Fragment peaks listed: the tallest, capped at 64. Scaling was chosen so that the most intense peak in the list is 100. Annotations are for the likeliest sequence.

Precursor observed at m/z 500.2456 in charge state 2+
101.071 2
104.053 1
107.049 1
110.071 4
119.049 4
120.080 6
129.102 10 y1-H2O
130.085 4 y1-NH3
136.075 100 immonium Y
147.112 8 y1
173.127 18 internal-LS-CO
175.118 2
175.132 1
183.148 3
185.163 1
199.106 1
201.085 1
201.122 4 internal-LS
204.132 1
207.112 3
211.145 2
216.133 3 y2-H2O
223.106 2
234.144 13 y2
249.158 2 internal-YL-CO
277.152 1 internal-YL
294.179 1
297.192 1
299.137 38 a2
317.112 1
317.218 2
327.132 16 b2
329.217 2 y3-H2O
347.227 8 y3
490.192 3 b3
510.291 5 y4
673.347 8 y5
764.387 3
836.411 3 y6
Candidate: YYYYLSK
Chance of being right: 99%
Alternative assignments: none
Modifications: none
Molecular formula: C51H66N8O13
Theoretical neutral mass: 998.4749 Da
Bonds covered: 6 of 6
Source protein: Proteasome regulatory particle lid subunit (DASC09_028300, A0AAV5QLU2)
Protein positions: 236-242
Neutral mass: 998.477 Da
Residues whose order the peaks leave open: none

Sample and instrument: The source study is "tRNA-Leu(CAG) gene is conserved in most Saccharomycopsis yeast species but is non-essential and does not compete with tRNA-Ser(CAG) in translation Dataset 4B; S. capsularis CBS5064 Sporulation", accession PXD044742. Sample species: Saccharomycopsis capsularis. Recorded for this sample: strain: CBS 5064; material: cells; treatment: sporulation conditions; medium: YM agar; time: 24 days at 25 °C. Digest: trypsin. Instrument = Q Exactive. The software merged each recognised isotope cluster into one peak at charge 1.